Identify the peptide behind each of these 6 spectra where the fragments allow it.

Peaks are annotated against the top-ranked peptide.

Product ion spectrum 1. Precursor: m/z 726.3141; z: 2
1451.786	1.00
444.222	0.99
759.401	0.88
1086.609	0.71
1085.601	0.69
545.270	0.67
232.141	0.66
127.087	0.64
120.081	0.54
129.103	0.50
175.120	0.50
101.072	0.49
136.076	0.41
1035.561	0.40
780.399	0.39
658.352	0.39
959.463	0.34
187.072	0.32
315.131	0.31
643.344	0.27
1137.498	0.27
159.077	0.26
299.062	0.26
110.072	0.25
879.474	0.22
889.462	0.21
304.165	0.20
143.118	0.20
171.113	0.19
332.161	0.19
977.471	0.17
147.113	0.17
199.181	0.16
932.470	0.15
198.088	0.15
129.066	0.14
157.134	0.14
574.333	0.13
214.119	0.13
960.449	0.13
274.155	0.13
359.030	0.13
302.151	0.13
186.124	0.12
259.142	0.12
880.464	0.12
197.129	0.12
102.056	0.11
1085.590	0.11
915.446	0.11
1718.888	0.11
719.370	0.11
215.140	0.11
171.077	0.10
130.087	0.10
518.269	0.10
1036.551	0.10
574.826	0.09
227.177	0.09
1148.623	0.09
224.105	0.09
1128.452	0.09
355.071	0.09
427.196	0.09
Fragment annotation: nothing assigned
Likeliest peptide: unknown

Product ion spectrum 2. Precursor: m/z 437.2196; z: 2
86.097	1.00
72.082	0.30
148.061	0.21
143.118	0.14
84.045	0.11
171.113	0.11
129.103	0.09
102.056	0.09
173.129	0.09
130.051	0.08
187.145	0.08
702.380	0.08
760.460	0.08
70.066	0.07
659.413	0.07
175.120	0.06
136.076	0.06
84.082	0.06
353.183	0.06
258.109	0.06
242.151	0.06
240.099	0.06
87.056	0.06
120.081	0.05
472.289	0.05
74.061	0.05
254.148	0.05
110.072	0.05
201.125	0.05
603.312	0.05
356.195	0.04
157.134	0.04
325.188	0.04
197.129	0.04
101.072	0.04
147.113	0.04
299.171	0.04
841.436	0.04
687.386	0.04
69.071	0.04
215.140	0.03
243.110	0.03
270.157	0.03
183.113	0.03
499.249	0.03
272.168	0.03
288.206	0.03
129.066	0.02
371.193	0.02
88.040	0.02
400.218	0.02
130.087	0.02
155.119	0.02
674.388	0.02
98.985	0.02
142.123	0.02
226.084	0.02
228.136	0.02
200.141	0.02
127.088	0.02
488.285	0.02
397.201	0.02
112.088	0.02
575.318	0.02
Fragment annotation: nothing assigned
Likeliest peptide: unidentified

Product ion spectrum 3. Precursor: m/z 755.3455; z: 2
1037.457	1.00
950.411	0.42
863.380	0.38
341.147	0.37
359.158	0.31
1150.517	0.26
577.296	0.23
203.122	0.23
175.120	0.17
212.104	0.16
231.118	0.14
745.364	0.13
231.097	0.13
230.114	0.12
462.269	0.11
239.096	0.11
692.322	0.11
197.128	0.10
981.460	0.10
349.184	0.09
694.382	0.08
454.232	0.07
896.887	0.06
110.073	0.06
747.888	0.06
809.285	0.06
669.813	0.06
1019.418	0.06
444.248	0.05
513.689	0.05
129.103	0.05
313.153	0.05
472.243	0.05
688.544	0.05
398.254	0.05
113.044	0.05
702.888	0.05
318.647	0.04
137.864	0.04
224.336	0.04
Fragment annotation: nothing assigned
Likeliest peptide: unidentified

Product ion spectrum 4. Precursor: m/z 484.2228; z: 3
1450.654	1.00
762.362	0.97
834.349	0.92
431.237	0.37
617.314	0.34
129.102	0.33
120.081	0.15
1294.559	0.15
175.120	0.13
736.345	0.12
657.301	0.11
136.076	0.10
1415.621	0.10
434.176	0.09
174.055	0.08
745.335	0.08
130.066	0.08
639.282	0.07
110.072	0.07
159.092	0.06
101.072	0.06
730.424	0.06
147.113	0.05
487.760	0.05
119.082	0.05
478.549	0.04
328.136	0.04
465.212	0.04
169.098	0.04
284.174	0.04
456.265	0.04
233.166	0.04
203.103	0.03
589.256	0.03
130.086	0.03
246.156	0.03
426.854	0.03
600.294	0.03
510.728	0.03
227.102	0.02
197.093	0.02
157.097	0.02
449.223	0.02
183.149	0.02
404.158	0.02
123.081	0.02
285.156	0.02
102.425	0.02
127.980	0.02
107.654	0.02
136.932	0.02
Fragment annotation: nothing assigned
Likeliest peptide: unidentified

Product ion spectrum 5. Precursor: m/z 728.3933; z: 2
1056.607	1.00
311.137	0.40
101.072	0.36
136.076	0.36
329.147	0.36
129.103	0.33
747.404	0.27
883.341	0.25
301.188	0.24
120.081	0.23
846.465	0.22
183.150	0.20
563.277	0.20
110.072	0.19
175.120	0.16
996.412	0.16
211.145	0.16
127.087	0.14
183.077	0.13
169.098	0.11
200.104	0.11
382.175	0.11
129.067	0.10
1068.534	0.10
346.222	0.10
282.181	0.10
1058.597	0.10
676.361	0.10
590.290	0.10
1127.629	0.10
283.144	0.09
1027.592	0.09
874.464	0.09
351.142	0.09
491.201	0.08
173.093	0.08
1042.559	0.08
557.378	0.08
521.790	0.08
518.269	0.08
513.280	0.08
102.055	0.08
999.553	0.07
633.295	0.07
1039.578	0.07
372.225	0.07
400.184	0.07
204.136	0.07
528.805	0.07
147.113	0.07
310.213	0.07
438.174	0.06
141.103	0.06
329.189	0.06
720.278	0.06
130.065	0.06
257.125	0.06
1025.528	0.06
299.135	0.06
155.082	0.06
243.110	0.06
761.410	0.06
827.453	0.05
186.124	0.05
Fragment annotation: 147.113 -> y1, 204.136 -> y2, 563.277 -> y6, 676.361 -> y7, 747.404 -> y8, 846.465 -> y9, 1056.607 -> y11, 528.805 -> y11 2+, 1127.629 -> y12, 329.147 -> b3, 400.184 -> b4, 129.103 -> y1-H2O, 186.124 -> y2-H2O, 1039.578 -> y11-NH3, 183.077 -> b2-H2O, 311.137 -> b3-H2O, 382.175 -> b4-H2O, 102.055 -> a1, 173.093 -> a2, 282.181 -> int API, 310.213 -> int PIV, 101.072 -> imm. Q
Likeliest peptide: EAQAPIVAITGSNGK
Confidence: confident, 98%
Mods: none
Residues whose order the peaks leave open: E1-Q3, P5-I6, T10-N13

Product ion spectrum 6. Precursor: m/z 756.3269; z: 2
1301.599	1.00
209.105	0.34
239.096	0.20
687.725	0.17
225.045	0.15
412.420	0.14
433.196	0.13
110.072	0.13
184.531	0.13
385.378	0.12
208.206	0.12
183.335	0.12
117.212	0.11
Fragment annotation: 209.105 -> b2, 110.072 -> imm. H
Likeliest peptide: AHGWMHQMTC(cam)PR
Confidence: possible, 45%
Could also be: something unlisted (possible, 55%)

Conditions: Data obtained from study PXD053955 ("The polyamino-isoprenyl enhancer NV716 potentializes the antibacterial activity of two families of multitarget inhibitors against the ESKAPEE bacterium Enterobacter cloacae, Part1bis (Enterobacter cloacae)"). The sample material stems from Enterobacter cloacae. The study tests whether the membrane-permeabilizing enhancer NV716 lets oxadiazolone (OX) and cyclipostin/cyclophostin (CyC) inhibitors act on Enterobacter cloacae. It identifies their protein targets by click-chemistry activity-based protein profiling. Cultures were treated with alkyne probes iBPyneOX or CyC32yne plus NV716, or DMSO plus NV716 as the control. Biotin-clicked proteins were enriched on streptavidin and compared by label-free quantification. enzyme=trypsin. The spectra were recorded on Q Exactive Plus. These are deconvoluted peaks, so an ion of higher charge, the precursor included, can appear at its 1+ m/z.